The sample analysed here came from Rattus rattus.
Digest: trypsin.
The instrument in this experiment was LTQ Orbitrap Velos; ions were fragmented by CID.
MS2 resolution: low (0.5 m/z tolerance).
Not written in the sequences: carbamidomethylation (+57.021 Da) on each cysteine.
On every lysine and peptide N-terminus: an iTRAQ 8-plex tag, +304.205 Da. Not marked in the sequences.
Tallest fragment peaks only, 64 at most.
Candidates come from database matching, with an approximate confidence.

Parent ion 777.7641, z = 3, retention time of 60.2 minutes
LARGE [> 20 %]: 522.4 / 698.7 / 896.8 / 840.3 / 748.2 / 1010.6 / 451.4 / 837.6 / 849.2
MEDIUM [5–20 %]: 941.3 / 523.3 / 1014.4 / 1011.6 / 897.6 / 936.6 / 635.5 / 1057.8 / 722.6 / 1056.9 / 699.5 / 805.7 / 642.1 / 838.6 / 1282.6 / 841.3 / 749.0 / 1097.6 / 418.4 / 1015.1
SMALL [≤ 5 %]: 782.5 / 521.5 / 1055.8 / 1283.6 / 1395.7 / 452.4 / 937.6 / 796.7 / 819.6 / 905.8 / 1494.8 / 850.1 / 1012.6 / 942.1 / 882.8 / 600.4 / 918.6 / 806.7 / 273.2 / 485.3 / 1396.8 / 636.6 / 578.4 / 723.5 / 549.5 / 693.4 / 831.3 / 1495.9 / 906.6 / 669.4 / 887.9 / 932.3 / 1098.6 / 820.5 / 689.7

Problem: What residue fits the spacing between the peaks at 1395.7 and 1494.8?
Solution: Gap of 99.1 observed, consistent with residue mass 99.1 for valine (V).

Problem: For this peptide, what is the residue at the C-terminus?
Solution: Residue: lysine (K).

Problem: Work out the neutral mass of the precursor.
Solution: 2330.270 Da, from (m/z − 1.00728) × 3.

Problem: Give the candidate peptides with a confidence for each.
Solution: LCDFGISGQLVDSIAK (confidence 99%)

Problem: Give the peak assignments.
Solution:
522.4,y2
698.7,b10++
896.8,b14-H2O++
840.3,b13-H2O++ or b4
748.2,b11++
1010.6,b6
451.4,y1
837.6,y5
849.2,b13++
941.3,b15++
523.3,y2 iso1
1011.6,b6 iso1
936.6,y6
635.5,y3
722.6,y4
805.7,b12++
642.1,b9++
838.6,y5 iso1
1282.6,b9
1097.6,b7
418.4,b1
1283.6,b9 iso1
1395.7,b10
452.4,y1 iso1
937.6,y6 iso1
819.6,y5-H2O
1494.8,b11
918.6,y6-H2O
1396.8,b10 iso1
636.6,y3 iso1
578.4,b2
723.5,y4 iso1
693.4,b3
1495.9,b11 iso1
1098.6,b7 iso1

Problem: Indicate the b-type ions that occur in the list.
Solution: b1, b2, b3, b6, b7, b9, b10, b11, b12, b13 and b15.

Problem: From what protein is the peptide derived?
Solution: mitogen-activated protein kinase kinase (Map2k4, A0ABK0L269, Rattus norvegicus), residues 281 to 296.

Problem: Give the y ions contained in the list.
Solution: y1, y2, y3, y4, y5 and y6.